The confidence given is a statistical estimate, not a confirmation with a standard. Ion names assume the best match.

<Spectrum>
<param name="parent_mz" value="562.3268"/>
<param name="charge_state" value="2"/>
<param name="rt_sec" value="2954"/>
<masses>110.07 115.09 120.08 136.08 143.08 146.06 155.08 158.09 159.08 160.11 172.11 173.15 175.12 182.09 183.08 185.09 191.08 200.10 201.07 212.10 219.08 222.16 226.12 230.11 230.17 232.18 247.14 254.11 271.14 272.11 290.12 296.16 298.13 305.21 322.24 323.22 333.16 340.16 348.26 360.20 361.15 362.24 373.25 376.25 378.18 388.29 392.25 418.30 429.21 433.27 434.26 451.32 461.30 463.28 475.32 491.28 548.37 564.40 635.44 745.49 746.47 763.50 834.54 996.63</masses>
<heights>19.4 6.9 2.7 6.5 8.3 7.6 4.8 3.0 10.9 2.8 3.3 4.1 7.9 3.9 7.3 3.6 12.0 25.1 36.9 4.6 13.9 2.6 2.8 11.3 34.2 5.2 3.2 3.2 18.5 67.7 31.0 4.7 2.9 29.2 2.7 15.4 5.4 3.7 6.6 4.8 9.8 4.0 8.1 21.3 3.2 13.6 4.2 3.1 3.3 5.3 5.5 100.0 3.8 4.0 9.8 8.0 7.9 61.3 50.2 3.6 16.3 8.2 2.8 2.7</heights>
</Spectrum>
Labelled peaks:
* 451.32 = y1+ +K[TMTpro]
* 564.40 = y2+ +L
* 635.44 = y3+ +A
* 763.50 = y4+ +Q
* 834.54 = y5+ +A
* 219.08 = b2+ +MS
* 290.12 = b3+ +A
* 361.15 = b4+ +A
* 745.49 = y4-H2O+
* 746.47 = y4-NH3+
* 201.07 = b2-H2O+
* 272.11 = b3-H2O+
* 191.08 = a2+
* 333.16 = a4+
* 115.09 = AA-CO internal
* 143.08 = AA internal
* 159.08 = SA internal
* 172.11 = AQ-CO internal
* 200.10 = AQ internal
* 212.10 = SAA-H2O internal
* 230.11 = SAA internal
* 271.14 = AAQ internal
* 305.21 = tag ion
Peptide call: MSAAQALK[TMTpro]
Certainty: 0.99
PTMs: a TMTpro tag on K8
Theoretical neutral mass: 1122.6392 Da
Share of listed intensity explained: 66%
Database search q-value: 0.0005
Protein's organism: Mus musculus

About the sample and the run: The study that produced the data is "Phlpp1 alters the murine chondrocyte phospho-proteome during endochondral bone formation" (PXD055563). organism=Mus musculus. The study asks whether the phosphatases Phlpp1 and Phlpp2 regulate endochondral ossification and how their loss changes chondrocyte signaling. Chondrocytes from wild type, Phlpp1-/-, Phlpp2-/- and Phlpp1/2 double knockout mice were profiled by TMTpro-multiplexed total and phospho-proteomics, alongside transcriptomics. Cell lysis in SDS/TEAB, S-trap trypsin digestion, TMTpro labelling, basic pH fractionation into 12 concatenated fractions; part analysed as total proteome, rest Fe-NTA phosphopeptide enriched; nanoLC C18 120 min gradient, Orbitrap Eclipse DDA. Sample details: material: chondrocytes; extract: total protein (unenriched); fraction: 12. For digestion, trypsin was used.